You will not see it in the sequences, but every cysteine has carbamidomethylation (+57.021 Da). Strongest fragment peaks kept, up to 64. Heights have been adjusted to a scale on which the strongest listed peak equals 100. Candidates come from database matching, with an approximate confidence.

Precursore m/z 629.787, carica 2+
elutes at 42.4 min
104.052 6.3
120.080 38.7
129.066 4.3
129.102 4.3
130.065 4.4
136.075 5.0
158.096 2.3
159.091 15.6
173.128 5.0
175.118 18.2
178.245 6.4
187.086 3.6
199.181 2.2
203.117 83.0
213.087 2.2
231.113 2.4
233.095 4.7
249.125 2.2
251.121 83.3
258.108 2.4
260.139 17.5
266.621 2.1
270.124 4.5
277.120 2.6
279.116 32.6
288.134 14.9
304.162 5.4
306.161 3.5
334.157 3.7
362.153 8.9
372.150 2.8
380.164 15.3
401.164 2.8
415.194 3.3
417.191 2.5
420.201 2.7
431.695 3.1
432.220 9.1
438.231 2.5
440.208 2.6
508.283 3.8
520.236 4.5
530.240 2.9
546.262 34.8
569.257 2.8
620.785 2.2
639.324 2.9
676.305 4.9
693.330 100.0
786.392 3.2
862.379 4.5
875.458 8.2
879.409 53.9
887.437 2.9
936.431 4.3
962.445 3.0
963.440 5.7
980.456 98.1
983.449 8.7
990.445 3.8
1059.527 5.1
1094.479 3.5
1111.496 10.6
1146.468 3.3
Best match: FMTWFNQER (almost certain, 99%)
Explained intensity: 75%; Backbone bonds with an ion: 8 of 8; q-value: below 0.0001; Order taken from the database: none
What each peak is: 104.05 immonium M; 120.08 immonium F; 159.09 immonium W; 175.12 y1; 233.10 internal MT; 251.12 a2; 258.11 internal QE; 260.14 internal TW-CO; 270.12 internal TW-H2O; 279.12 b2; 288.13 internal TW; 304.16 y2; 306.16 internal WF-CO; 334.16 internal WF; 362.15 b3-H2O; 372.15 internal NQE; 380.16 b3; 415.19 y3-NH3; 431.70 y6-NH3++; 432.22 y3; 440.21 y6++; 546.26 y4; 620.79 parent-H2O++; 676.31 y5-NH3; 693.33 y5; 862.38 y6-NH3; 879.41 y6; 962.45 y7-H2O; 980.46 y7; 1094.48 y8-NH3; 1111.50 y8

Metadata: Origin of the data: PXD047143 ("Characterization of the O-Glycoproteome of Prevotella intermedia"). The biological source of the sample is Prevotella intermedia ATCC 25611 = DSM 20706. Conditions of this sample: strain: ATCC 25611. The digesting enzyme was trypsin. MS instrument: Orbitrap Fusion Lumos.